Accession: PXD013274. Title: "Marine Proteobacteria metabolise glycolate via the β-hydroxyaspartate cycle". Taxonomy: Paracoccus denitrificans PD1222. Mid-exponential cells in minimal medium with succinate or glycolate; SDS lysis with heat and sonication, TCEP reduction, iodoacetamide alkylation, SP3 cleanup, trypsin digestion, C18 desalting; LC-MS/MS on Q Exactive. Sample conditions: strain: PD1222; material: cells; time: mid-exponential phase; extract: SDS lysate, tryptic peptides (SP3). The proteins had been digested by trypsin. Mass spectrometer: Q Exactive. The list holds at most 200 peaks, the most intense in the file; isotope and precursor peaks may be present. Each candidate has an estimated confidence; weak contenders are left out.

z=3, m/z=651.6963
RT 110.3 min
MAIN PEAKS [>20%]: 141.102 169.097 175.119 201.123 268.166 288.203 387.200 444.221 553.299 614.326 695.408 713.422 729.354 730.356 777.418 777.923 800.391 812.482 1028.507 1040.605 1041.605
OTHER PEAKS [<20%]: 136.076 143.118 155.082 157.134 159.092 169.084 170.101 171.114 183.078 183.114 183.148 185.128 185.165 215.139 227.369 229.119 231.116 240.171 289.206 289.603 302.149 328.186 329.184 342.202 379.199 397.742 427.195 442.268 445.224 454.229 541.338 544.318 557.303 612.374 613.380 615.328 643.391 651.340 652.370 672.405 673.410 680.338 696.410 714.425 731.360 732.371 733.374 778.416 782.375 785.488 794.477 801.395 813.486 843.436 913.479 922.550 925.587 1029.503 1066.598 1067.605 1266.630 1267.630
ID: KAEIVATVLDLADGIGPDR
How sure: very high
Not ruled out: -
Modified residues: none; Elemental formula: C85H145N23O29; Calculated monoisotopic mass: 1952.0579 Da; Precursor mass error: +4.7 ppm; Cleavages seen: 15 of 18; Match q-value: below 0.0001; Organism: Paracoccus denitrificans; Neutral mass: 1952.067 Da
Fragment assignments:
* 175.12 = y1
* 387.20 = y3
* 444.22 = y4
* 557.30 = y5
* 614.33 = y6
* 729.35 = y7
* 800.39 = y8
* 913.48 = y9
* 1028.51 = y10
* 329.18 = b3
* 442.27 = b4
* 541.34 = b5
* 612.37 = b6
* 713.42 = b7
* 812.48 = b8
* 1040.61 = b10
* 427.20 = y4-17
* 782.38 = y8-18
* 183.11 = b2-17
* 695.41 = b7-18
* 794.48 = b8-18
* 397.74 = b8-18^2
* 143.12 = int VA-28
* 155.08 = int GP
* 157.13 = int LA-28
* 171.11 = int VA
* 185.13 = int LA
* 201.12 = int TV
* 229.12 = int LD
* 268.17 = int IGP
* 328.19 = int VLD
* 342.20 = int EIV
* 445.22 = y4 M+1
* 613.38 = b6 M+1
* 615.33 = y6 M+1
* 696.41 = b7-18 M+1
* 714.43 = b7 M+1
* 730.36 = y7 M+1
* 731.36 = y7 M+2
* 801.40 = y8 M+1
* 813.49 = b8 M+1
* 1029.50 = y10 M+1
* 1041.61 = b10 M+1